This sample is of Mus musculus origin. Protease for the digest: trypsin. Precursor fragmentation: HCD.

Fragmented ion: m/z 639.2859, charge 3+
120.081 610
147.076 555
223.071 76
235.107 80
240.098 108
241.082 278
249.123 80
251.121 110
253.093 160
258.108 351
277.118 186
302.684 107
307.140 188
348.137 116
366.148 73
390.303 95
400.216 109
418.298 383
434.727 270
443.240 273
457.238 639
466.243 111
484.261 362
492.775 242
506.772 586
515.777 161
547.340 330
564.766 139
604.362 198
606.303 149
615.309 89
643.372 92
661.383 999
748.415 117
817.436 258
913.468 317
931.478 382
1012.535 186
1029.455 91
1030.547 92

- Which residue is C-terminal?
  Glutamine, Q.

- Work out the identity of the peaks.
  120.081 imm F | 147.076 y1 | 235.107 internal FS | 249.123 internal FE-CO | 258.108 y2-H2O | 277.118 internal FE | 348.137 internal FSM-H2O | 366.148 internal FSM | 390.303 a1 | 418.298 b1 | 547.340 b2 | 604.362 b3 | 643.372 b4-H2O | 661.383 b4 | 748.415 b5 | 817.436 b6-H3PO4 | 931.478 b7-H3PO4 | 1029.455 b7 | 1030.547 b8-H3PO4

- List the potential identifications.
  (+304.21)-IEGGSS(+79.97)NVFSMFEQ, probability 0.95; else (+304.21)-IEGGS(+79.97)SNVFSMFEQ, probability 0.05
The fragments leave the site open.

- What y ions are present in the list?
  y1.

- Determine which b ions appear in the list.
  b1, b2, b3, b4, b5 and b7.

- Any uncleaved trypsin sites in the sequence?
  None were missed.

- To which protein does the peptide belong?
  Myosin regulatory light chain 2, ventricular/cardiac muscle isoform (Myl2, P51667), residues 10 to 23 (not unique: other genes encoding it, 1).